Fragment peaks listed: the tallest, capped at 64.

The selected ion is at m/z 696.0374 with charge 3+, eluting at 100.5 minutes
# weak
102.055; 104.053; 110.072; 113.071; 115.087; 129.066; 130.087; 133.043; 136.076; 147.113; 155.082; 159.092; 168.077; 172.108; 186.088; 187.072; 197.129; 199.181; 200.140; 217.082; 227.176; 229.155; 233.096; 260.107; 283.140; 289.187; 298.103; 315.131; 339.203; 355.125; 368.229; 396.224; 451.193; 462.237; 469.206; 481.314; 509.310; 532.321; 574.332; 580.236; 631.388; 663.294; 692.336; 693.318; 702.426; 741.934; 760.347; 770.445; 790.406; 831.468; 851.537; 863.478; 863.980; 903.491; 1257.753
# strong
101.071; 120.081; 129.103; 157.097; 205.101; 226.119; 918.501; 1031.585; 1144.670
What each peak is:
147.113	y1 +K
289.187	y3 +AA
532.321	y5 +SR
631.388	y6 +V
702.426	y7 +A
831.468	y8 +E
918.501	y9 +S
1031.585	y10 +L
1144.670	y11 +L
1257.753	y12 +L
741.934	y14^2+ +PQ
770.445	y15^2+ +G
863.478	y17^2+ +GE
233.096	b2 +TM
129.103	y1-H2O
130.087	y1-NH3
200.140	y2-H2O
205.101	a2
155.082	internal-GP
186.088	internal-QG
187.072	internal-GE
199.181	internal-LL-CO
217.082	internal-SE
226.119	internal-PQ
227.176	internal-LL
260.107	internal-MQ
283.140	internal-GPQ
315.131	internal-QGE
339.203	internal-PQL
396.224	internal-GPQL
101.071	imm Q
102.055	imm E
104.053	imm M
863.980	y17^2+ isotope
Candidates, best first:
#1 TMQGEGPQLLLSEAVSRAAK, 99%
Chemical formula: C88H152N26O30S; Calculated monoisotopic mass: 2085.0888 Da; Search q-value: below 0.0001; Species: Mus musculus; Neutral mass: 2085.090 Da; Order taken from the database: T1-M2, G4-E5, P7-Q8, S16-R17

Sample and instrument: The sample under study is from Mus musculus. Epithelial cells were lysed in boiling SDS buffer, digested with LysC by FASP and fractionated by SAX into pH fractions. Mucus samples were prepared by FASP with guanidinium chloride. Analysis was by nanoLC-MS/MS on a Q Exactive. Recorded for this sample: fraction: SAX fraction pH 11. Precursors were fragmented using HCD.